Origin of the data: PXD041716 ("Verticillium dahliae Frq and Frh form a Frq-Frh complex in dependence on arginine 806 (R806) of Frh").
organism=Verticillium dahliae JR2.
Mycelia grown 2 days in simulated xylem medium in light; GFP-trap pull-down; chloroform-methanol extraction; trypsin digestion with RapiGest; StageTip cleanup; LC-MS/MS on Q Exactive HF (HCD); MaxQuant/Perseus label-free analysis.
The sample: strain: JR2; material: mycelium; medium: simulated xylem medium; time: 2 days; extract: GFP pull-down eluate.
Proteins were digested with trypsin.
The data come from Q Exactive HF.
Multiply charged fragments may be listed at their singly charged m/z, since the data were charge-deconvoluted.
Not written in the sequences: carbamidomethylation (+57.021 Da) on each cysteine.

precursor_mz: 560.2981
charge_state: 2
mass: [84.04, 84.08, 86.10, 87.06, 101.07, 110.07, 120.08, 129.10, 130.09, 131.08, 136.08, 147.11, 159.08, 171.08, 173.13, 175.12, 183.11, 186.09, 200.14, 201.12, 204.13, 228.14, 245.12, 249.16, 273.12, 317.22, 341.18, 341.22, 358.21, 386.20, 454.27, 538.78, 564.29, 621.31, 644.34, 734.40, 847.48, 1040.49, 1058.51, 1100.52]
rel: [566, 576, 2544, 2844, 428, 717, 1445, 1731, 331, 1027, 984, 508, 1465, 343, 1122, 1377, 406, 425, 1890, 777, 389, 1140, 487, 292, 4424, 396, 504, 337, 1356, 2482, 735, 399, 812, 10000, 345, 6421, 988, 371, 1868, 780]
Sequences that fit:
- SANLIGGFNAR, very strong
Theoretical neutral mass: 1118.5833 Da
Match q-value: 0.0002
From protein: Elongation factor 1-gamma (BJF96_g5925, A0A2J8CL00)
Residues: 308-318
Protein's organism: Verticillium dahliae
Precursor neutral mass: 1118.582 Da
Peptide ends: one end was not made by the enzyme
Order not fixed by the main ion series: S1-A2, G7-A10
Fragment assignments:
175.12: y1+ +R
564.29: y5+
621.31: y6+ +G
734.40: y7+ +I
847.48: y8+ +L
159.08: b2+ +SA
273.12: b3+ +N
386.20: b4+ +L
131.08: a2+
245.12: a3+
358.21: a4+
186.09: internal-AN
200.14: internal-NL-CO
228.14: internal-NL
341.22: internal-NLI
86.10: immonium L/I
87.06: immonium N
120.08: immonium F